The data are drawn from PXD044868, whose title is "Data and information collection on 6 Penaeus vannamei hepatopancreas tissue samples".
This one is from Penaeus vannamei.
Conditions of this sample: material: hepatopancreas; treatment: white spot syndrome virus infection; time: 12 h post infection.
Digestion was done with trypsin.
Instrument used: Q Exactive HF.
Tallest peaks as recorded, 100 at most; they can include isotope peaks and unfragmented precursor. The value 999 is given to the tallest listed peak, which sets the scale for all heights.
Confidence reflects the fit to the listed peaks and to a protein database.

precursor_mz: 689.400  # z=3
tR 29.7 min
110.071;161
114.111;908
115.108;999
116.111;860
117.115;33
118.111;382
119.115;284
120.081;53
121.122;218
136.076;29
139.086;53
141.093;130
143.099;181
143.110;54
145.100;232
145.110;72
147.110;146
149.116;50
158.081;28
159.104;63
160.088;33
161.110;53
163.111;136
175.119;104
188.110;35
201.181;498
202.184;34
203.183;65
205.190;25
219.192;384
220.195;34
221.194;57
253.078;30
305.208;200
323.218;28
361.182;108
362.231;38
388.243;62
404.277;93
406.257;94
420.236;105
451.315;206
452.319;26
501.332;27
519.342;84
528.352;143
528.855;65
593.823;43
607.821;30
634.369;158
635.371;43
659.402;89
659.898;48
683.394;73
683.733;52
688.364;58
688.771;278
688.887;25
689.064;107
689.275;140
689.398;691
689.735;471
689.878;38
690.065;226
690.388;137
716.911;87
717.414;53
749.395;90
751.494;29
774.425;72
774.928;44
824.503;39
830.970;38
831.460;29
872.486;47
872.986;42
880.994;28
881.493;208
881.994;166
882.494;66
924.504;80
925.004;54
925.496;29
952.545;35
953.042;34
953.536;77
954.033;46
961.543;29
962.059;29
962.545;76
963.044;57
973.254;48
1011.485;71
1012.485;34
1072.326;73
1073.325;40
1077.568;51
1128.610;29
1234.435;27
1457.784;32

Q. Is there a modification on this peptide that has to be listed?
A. Yes (an iTRAQ 8-plex tag on the N-terminus, deamidation on N3, an iTRAQ 8-plex tag on K9 and an iTRAQ 8-plex tag on K10).

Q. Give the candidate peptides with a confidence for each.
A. {"(+304.21)-TLN(+0.98)DFDATK(+304.21)K(+304.21)": 0.99}

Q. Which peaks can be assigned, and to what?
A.
451.315,y1
528.352,y4(2+)
659.402,y6(2+)
716.911,y7(2+)
774.425,y8(2+)
830.970,y9(2+)
406.257,b1
519.342,b2
634.369,b3
749.395,b4
1011.485,b6
501.332,b2-H2O
683.394,parent-H2O(3+)
689.398,parent(3+)
305.208,whole tag
114.111,tag reporter
115.108,tag reporter
116.111,tag reporter
117.115,tag reporter
118.111,tag reporter
119.115,tag reporter
121.122,tag reporter
452.319,y1 M+1
528.855,y4(2+) M+1
635.371,b3 M+1
659.898,y6(2+) M+1
683.733,parent-H2O(3+) M+1
689.735,parent(3+) M+1
690.065,parent(3+) M+2
717.414,y7(2+) M+1
774.928,y8(2+) M+1
1012.485,b6 M+1

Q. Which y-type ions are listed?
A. y1, y4, y6, y7, y8 and y9.

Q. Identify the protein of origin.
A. Putative myosin heavy chain, muscle-like (C7M84_008710, A0A3R7P1J2), residues 32 to 41.

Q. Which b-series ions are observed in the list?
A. b1, b2, b3, b4 and b6.